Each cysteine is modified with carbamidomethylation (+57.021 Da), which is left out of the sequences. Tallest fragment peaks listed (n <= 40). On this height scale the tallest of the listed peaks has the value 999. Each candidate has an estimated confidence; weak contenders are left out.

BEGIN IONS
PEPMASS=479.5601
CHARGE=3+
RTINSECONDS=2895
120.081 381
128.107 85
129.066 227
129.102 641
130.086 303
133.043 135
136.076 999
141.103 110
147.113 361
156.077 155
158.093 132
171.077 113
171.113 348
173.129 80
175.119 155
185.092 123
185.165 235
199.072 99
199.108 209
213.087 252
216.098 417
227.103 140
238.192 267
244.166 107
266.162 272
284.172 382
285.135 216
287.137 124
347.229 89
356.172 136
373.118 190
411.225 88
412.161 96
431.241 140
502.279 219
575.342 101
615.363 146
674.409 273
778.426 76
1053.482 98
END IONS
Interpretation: TNAPDCYLAFHK [0.99]
PTMs: only the fixed ones
Theoretical neutral mass: 1435.6554 Da
Precursor mass error: +2.1 ppm
Intensity explained: 66%
Backbone bonds with an ion: 9 of 11
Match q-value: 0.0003
Precursor neutral mass: 1435.658 Da
Assignments: 120.081 (imm. F), 129.102 (y1-H2O), 130.086 (y1-NH3), 133.043 (imm. C(cam)), 136.076 (imm. Y), 147.113 (y1), 185.092 (int(PD-CO)), 199.072 (b2-NH3), 213.087 (int(PD)), 216.098 (b2), 266.162 (y2-H2O), 284.172 (y2), 285.135 (int(FH)), 287.137 (b3), 356.172 (int(AFH)), 373.118 (int(PDC)), 431.241 (y3), 502.279 (y4), 615.363 (y5), 778.426 (y6), 1053.482 (y8)

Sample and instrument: Peptides were produced with trypsin as the protease. Fragmentation by HCD; spectra measured on Q Exactive.